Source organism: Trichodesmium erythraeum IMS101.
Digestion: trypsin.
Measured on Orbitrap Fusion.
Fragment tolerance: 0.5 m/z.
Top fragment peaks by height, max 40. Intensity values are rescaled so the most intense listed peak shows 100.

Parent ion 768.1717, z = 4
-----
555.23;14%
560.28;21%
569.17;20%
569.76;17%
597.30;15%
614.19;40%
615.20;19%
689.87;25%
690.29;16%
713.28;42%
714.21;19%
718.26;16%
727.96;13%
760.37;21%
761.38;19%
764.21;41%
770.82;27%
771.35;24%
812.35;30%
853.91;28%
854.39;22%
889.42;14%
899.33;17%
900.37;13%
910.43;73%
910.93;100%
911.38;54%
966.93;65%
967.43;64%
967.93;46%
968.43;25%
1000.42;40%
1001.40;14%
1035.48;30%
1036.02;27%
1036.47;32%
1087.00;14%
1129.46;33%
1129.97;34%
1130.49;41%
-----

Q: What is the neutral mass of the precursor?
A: 3068.658 Da, i.e. (m/z − 1.00728) × 4.

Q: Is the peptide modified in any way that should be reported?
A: The answer is no.

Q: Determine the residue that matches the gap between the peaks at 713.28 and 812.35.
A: A difference of 99.07 is observed; it matches valine (V), residue mass 99.07.

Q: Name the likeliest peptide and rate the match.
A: {"RVDGGEVVSTHIIARPHENLEYVLPIR": "99%"}

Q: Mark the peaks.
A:
569.17	b11++
597.30	y5+
614.19	b6+
615.20	b6+ iso1
713.28	b7+
714.21	b7+ iso1
727.96	b20+++
760.37	y6+
812.35	b8+
853.91	y14++
889.42	y7+
899.33	b9+
910.93	y15++
966.93	y16++
1000.42	b10+
1001.40	b10+ iso1
1035.48	y17++
1129.97	y19++

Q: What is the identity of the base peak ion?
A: The peak at m/z 910.93 belongs to y15++, i.e. the last 15 residues (IARPHENLEYVLPIR), charge 2+.

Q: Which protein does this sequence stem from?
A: Carboxysome shell protein CcmK (ccmK, Q10XY0), residues 66 to 92.

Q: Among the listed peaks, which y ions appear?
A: y5, y6, y7, y14, y15, y16, y17 and y19.

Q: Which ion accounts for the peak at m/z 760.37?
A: You are looking at y6+ at m/z 760.37, which corresponds to the last 6 residues (YVLPIR), charge 1+.